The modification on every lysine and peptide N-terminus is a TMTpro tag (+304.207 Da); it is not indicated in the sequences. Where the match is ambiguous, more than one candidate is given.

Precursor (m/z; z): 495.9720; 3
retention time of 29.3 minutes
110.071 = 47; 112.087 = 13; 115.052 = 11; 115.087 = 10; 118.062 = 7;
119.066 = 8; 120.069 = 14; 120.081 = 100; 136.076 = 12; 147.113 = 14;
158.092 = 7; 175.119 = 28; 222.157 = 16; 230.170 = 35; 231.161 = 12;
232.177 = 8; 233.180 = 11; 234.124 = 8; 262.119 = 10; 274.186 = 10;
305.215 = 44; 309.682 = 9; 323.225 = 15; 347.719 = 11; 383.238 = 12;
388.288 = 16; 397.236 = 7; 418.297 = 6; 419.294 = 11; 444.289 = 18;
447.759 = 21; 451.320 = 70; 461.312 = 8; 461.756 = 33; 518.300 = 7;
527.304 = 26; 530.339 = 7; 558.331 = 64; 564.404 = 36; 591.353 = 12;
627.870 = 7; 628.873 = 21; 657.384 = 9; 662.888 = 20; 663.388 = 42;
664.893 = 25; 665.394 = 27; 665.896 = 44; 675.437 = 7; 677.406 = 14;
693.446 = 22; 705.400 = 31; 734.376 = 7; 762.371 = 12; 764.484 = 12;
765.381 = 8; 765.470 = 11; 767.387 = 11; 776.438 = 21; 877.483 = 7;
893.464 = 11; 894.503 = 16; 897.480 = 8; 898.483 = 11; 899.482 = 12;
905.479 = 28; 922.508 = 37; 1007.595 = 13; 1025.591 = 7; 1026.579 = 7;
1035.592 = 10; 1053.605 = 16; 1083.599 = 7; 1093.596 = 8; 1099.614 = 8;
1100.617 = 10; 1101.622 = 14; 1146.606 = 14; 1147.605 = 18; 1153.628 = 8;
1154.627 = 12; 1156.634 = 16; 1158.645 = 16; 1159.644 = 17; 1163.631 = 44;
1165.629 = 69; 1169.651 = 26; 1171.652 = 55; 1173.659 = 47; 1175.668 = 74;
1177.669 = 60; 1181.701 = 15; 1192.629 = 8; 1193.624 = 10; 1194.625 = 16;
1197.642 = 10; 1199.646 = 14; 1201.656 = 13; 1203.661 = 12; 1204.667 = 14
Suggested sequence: RNFAELK (99%)
Share of listed intensity explained: 29%
Bonds covered: 5 of 6
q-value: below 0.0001
Measured neutral mass: 1484.894 Da
Fragment annotation:
imm R-NH3: 112.087
imm F: 120.081
b(1)^2: 231.161
tag ion: 305.215
b(4)^2: 397.236
y(1): 451.320
b(1): 461.312
b(5)^2: 461.756
b(6)^2: 518.300
b(2)-NH3: 558.331
y(2): 564.404
y(3)-H2O: 675.437
y(3): 693.446
b(3)-NH3: 705.400
y(4): 764.484
b(4)-NH3: 776.438
b(5)-NH3: 905.479
b(5): 922.508
a(6): 1007.595
y(6): 1025.591
b(6): 1035.592

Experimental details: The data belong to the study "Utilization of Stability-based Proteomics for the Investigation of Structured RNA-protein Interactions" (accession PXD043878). The sample analysed here came from Homo sapiens. Conditions of this sample: strain: LNCaP; material: nuclear lysate. The sample was digested using trypsin. How were the spectra acquired? On Orbitrap Exploris 480, using HCD.